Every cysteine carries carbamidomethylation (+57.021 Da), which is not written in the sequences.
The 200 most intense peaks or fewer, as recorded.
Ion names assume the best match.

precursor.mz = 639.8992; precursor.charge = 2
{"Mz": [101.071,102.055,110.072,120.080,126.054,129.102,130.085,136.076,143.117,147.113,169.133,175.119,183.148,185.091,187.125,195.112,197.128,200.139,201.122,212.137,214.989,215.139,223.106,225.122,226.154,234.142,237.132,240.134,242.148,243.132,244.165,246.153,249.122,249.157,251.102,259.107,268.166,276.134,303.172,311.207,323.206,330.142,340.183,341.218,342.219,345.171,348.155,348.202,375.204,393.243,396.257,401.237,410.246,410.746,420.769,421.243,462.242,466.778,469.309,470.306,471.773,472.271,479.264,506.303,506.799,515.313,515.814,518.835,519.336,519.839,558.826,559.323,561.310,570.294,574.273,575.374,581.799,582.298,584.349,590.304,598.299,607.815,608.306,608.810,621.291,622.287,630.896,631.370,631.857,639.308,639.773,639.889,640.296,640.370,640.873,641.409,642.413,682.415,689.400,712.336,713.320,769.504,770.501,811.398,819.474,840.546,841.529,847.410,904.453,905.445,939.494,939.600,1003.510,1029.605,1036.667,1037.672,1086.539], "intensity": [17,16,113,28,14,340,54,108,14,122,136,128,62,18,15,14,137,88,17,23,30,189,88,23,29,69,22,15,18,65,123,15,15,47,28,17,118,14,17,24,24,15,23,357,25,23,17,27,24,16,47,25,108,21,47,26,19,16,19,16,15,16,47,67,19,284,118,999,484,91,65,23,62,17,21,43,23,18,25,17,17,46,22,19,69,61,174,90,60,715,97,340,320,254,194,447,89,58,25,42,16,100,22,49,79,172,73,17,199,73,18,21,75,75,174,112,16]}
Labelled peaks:
175.119: y_1
246.153: y_2
303.172: y_3
769.504: y_7
840.546: y_8
420.769: y_8++
939.600: y_9
470.306: y_9++
1036.667: y_10
518.835: y_10++
575.374: y_11++
243.132: b_2
340.183: b_3
225.122: b_2-H2O
421.243: b_4-H2O
102.055: a_1
215.139: a_2
630.896: prec-H2O++
631.370: prec-NH3++
268.166: int PVA
396.257: int PVAK
519.336: y_10++ 13C
519.839: y_10++ 13C2
770.501: y_7 13C
1037.672: y_10 13C
Potential peptides: {"ELPVAKPIKGAR": "secure"}
PTMs: none
Elemental formula: C58H103N17O15
Mass error: +1.5 ppm
Explained intensity: 31%
Order not shown by the fragments: K6-K9
Another precursor seems to contribute: YSPLHNVKPPK [z=2] - y_1 147.113, y_2 244.165, b_2 251.102, y_3 341.218, b_3 348.155, y_4 469.309, b_5 598.299, b_6 712.336, y_7 819.474, b_8 939.494

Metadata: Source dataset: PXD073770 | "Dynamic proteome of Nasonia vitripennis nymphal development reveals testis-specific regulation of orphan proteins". Derived from Nasonia vitripennis. Protein cleavage by trypsin. Spectra were acquired on Q Exactive HF.